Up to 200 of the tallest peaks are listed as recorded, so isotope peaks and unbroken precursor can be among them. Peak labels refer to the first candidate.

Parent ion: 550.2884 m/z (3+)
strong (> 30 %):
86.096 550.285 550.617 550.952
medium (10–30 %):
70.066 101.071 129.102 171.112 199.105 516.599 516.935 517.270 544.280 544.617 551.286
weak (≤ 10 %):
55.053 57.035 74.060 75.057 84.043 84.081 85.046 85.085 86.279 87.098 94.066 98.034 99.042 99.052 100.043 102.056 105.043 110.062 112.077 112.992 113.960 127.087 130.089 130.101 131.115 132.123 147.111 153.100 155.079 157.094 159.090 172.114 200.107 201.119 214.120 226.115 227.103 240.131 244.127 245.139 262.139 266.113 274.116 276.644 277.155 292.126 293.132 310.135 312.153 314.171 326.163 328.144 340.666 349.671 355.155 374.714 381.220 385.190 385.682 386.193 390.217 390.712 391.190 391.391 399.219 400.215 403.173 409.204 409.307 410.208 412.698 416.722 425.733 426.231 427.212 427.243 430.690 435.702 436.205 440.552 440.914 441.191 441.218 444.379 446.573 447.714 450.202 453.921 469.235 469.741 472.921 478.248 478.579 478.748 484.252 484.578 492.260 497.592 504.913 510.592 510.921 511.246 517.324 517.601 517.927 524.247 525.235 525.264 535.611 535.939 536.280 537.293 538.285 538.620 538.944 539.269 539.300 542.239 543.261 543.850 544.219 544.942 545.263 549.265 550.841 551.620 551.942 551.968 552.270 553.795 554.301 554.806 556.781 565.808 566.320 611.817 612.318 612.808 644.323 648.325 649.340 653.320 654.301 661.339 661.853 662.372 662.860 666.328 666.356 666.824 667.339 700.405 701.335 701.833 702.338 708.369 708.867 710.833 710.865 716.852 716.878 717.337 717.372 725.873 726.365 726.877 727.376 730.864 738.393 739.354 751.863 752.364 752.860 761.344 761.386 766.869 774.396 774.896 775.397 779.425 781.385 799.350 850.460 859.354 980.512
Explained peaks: 147.111 y1 +K, 74.060 y1(2+), 262.139 y2 +D, 409.204 y3 +F, 537.293 y4 +K, 666.356 y5 +E, 779.425 y6 +L, 390.217 y6(2+), 850.460 y7 +A, 425.733 y7(2+), 554.301 y9(2+) +KE, 611.817 y10(2+) +D, 661.339 y11(2+) +V, 725.873 y12(2+) +E, 484.252 y12(3+), 774.396 y13(2+) +P, 516.599 y13(3+), 199.105 b2 +TP, 328.144 b3 +E, 427.212 b4 +V, 542.239 b5 +D, 435.702 b8(2+) +KEA, 492.260 b9(2+) +L, 556.781 b10(2+) +E, 751.863 b13(2+) +KFD, 129.102 y1-H2O, 244.127 y2-H2O, 648.325 y5-H2O, 416.722 y7-H2O(2+), 716.878 y12-H2O(2+), 310.135 b3-H2O, 653.320 b6-NH3, 781.385 b7-H2O, 391.190 b7-H2O(2+), 171.112 a2, 399.219 a4, 544.280 parent-H2O(3+), 550.285 parent(3+), 227.103 int. PE, 314.171 int. EAL, 70.066 immonium P, 84.043 immonium E-H2O, 84.081 immonium K-NH3, 86.096 immonium L/I, 85.046 immonium E-H2O+i, 172.114 a2+i, 200.107 b2+i, 426.231 y7(2+)+i, 516.935 y13(3+)+i, 517.270 y13(3+)+2i, 517.601 y13(3+)+3i, 544.617 parent-H2O(3+)+i, 550.617 parent(3+)+i, 550.952 parent(3+)+2i, 551.286 parent(3+)+3i, 554.806 y9(2+)+i, 612.318 y10(2+)+i, 752.364 b13(2+)+i, 752.860 b13(2+)+2i, 774.896 y13(2+)+i, 775.397 y13(2+)+2i
ID: TPEVDKEALEKFDK, probability 0.99
Elemental formula: C73H117N17O26 | Monoisotopic mass: 1647.8356 Da | Mass error: +4.7 ppm | Explained intensity: 70% | Bond coverage: 12 of 13 | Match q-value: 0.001 | Measured neutral mass: 1647.843 Da | Order taken from the database: K6-E7

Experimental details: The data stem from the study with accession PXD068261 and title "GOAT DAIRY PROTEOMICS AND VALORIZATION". The biological source of the sample is Capra hircus. Whey proteomes of goat colostrum, transitional milk and mature milk were compared to assess whether transitional milk could substitute for colostrum in feeding newborn kids. Five pooled samples per lactation stage were analysed by shotgun proteomics. Sample details: strain: Murciano-Granadina; material: mature milk whey; time: full lactation; method: reversed-phase LC-MS/MS, positive mode, Q-TOF. The enzyme used for digestion was trypsin.